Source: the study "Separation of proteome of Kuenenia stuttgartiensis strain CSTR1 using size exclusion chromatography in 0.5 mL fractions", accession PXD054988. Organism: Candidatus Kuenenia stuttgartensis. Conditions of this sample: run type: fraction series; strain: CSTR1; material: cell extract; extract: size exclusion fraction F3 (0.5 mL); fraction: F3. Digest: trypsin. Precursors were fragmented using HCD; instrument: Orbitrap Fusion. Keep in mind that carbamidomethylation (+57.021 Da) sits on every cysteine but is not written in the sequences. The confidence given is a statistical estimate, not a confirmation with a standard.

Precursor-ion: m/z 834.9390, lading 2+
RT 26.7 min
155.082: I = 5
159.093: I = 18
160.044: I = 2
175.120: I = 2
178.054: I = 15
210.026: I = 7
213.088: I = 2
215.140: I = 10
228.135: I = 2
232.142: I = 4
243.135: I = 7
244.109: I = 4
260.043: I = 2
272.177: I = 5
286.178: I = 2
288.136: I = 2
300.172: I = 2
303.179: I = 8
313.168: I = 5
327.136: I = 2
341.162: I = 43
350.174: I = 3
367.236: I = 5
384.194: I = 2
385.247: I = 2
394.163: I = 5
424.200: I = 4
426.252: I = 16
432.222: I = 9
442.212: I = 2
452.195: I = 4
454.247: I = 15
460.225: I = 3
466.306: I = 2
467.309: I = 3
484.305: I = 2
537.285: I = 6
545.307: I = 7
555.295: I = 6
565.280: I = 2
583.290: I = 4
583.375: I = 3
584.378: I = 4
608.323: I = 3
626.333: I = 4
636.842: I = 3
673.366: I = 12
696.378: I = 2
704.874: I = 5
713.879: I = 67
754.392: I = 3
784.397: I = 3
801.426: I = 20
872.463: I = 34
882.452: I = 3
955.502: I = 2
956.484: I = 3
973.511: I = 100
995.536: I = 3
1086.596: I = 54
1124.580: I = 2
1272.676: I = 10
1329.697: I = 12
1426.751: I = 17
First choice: LEPGWITAQQIEAGR (confident, 99%)
Error: +0.2 ppm; Matched intensity: 81%; Bonds covered: 13 of 14; Organism: Kuenenia stuttgartiensis; Precursor neutral mass: 1667.863 Da; Order taken from the database: L1-E2
Fragment annotation: 155.082 internal PG | 159.093 immonium W | 175.120 y1 | 215.140 a2 | 232.142 y2 | 243.135 b2 | 244.109 internal GW | 272.177 internal WI-CO | 286.178 internal ITA | 300.172 internal WI | 303.179 y3 | 341.162 internal PGW | 432.222 y4 | 454.247 internal PGWI | 545.307 y5 | 555.295 a5 | 565.280 b5-H2O | 583.290 b5 | 626.333 internal PGWITA | 636.842 y11++ | 673.366 y6 | 696.378 b6 | 704.874 y13-H2O++ | 713.879 y13++ | 784.397 y7-NH3 | 801.426 y7 | 872.463 y8 | 955.502 y9-H2O | 956.484 y9-NH3 | 973.511 y9 | 1086.596 y10 | 1124.580 b10 | 1272.676 y11 | 1329.697 y12 | 1426.751 y13